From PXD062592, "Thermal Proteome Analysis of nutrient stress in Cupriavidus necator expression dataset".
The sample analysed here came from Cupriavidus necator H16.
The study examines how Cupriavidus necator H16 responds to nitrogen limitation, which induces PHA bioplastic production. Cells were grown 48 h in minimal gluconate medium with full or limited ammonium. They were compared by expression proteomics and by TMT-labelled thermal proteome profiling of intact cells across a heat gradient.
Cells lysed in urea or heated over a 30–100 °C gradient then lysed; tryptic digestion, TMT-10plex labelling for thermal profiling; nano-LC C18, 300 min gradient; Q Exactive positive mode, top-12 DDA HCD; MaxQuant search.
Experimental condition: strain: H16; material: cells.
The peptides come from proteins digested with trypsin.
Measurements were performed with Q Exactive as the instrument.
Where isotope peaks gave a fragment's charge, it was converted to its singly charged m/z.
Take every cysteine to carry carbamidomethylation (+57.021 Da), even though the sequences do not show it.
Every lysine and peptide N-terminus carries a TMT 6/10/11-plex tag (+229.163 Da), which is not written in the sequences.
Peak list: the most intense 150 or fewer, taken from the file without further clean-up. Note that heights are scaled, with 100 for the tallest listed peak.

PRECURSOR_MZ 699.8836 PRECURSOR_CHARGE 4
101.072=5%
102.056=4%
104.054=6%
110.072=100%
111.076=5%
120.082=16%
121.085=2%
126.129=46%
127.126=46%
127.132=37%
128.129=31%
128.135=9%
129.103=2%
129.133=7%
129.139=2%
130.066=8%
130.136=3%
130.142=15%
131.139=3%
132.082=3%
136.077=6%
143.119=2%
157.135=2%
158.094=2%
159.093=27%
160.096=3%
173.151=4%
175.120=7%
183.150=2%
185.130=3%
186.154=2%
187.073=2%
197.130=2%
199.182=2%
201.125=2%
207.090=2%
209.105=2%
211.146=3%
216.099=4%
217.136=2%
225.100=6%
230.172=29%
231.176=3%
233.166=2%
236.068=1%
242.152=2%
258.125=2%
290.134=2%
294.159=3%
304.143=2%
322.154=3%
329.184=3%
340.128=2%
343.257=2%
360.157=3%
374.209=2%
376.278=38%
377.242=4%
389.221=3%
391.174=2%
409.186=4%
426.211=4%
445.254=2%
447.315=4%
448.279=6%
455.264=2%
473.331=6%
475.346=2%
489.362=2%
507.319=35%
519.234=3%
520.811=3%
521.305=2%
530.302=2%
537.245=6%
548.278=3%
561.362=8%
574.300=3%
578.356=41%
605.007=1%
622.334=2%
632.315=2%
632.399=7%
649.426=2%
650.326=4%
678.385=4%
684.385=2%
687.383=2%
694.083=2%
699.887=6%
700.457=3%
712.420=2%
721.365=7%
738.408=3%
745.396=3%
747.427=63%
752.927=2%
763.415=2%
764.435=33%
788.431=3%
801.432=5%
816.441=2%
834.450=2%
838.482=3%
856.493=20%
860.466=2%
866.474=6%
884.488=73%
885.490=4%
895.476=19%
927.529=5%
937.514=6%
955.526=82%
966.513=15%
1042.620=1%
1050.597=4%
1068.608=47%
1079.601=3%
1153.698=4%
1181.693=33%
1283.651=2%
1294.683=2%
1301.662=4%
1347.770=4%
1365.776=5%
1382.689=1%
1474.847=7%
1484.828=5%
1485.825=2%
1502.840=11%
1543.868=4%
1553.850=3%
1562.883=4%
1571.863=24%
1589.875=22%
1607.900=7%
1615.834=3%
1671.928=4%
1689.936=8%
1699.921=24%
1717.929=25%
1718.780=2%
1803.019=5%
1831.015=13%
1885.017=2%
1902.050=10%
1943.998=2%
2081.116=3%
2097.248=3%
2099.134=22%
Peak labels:
- y1+, 376.278
- y2+, 507.319
- y3+, 578.356
- y4+, 764.435
- y5+, 895.476
- y6+, 966.513
- y7+, 1079.601
- y9+, 1294.683
- y12+, 1615.834
- b1+, 377.242
- b2+, 448.279
- b3+, 561.362
- b4+, 632.399
- b5+, 747.427
- b6+, 884.488
- b7+, 955.526
- b8+, 1068.608
- b9+, 1181.693
- b11+, 1365.776
- b12+, 1502.840
- b13+, 1589.875
- b14+, 1717.929
- b15+, 1831.015
- b16+, 1902.050
- y4-NH3++, 374.209
- b6-H2O+, 866.474
- b7-H2O+, 937.514
- b8-H2O+, 1050.597
- b11-H2O+, 1347.770
- b12-H2O+, 1484.828
- b13-H2O+, 1571.863
- b14-H2O+, 1699.921
- b16-NH3+, 1885.017
- a6+, 856.493
- a7+, 927.529
- a9+, 1153.698
- a12+, 1474.847
- a14+, 1689.936
- a15+, 1803.019
- prec++++, 699.887
- int. AL-CO, 157.135
- int. IP-CO, 183.150
- int. AL, 185.130
- int. AD, 187.073
- int. SH-H2O, 207.090
- int. HA, 209.105
- int. IP, 211.146
- int. SQ, 216.099
- int. SH, 225.100
- int. QL, 242.152
- int. WA, 258.125
- int. PSH-H2O, 304.143
- int. PSH, 322.154
- int. SQL, 329.184
- int. PSHS, 409.186
- int. PSHSQ, 537.245
- int. PSHSQL, 650.326
- immonium Q, 101.072
- immonium M, 104.054
- immonium H, 110.072
- immonium F, 120.082
- immonium W, 159.093
- tag ion, 230.172
- reporter, 126.129
- reporter, 127.126
- reporter, 127.132
- reporter, 128.129
- reporter, 128.135
- reporter, 129.133
- reporter, 129.139
- reporter, 130.136
- reporter, 130.142
- reporter, 131.139
- immonium H isotope, 111.076
- immonium F isotope, 121.085
- immonium W isotope, 160.096
- tag ion isotope, 231.176
- b6+ isotope, 885.490
- b12-H2O+ isotope, 1485.825
Rank 1: FALADHAIIPSHSQLAMWAMK [confident]
Modified residues: only the fixed ones
Chemical formula: C123[13C]8H204N30[15N]2O31S2
Theoretical neutral mass: 2795.5021 Da
Bonds covered: 19 of 20
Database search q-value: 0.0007
Protein: ABC transporter substrate-binding protein (H16_A2642, Q0K8E7)
Protein's organism: Cupriavidus necator
Residues the ladder does not order: P10-S11